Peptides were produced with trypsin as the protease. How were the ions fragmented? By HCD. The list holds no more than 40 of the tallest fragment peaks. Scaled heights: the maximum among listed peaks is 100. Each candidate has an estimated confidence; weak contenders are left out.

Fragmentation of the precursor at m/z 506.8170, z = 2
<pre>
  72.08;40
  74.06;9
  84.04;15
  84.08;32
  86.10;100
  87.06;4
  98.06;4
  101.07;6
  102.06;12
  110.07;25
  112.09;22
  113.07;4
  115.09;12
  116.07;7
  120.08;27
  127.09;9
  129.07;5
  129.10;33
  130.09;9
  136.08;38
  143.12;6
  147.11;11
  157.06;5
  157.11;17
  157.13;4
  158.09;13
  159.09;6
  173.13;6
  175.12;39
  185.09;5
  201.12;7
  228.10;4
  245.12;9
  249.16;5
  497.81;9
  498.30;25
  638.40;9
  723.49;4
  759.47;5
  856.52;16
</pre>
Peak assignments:
86.10 immonium L/I
112.09 immonium R-NH3
157.11 y1-H2O
158.09 y1-NH3
175.12 y1
245.12 y2-NH3
497.81 p-H2O++
498.30 p-NH3++
638.40 b6
759.47 y7
856.52 y8
Shortlist: {"RPSILALSR": "secure, 99%"}
PTMs: none; Elemental formula: C44H81N15O12; Calculated monoisotopic mass: 1011.6189 Da; Mass error: +0.5 ppm; Explained intensity: 43%; Observed mass: 1011.619 Da; Order not shown by the fragments: S3-A6, L7-S8